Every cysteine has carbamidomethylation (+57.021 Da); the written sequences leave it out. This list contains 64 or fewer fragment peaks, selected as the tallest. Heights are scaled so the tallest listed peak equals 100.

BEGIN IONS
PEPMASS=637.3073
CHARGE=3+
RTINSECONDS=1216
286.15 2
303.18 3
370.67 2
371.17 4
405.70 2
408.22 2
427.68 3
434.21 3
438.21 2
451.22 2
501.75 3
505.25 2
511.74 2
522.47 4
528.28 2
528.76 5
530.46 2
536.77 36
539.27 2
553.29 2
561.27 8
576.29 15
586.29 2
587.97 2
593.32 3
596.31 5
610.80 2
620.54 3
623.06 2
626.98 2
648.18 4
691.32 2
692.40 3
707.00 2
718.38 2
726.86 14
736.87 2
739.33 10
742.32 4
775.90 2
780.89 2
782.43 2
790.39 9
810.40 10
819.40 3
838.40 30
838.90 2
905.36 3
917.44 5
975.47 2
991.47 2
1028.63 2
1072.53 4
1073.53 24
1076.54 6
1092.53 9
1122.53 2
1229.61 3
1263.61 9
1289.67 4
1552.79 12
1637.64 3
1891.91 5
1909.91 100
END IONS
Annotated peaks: 303.18: y3 | 434.21: y4 | 505.25: y5 | 576.29: y6 | 691.32: y7 | 790.39: y8 | 975.47: y10 | 1072.53: y11 | 536.77: y11 2+ | 586.29: y12 2+ | 739.33: b6 | 838.40: b7 | 286.15: y3-NH3 | 917.44: b8-H2O | 810.40: a7 | 1909.91: precursor
Peptide matches:
- SRDWHGVPGQVDAAMAGR	almost certain, 99%
Precursor mass error: -0.6 ppm; Matched intensity: 55%; Protein match: Vitronectin (VTN, P04004); Position in protein: 336-353; Organism: Homo sapiens; Neutral mass: 1908.900 Da; Residues the ladder does not order: S1-G6, G9-Q10, A16-R18

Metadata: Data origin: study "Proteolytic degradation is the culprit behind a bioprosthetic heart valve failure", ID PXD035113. The sample was prepared from Homo sapiens. Proteolysis: trypsin. Instrument used: maXis.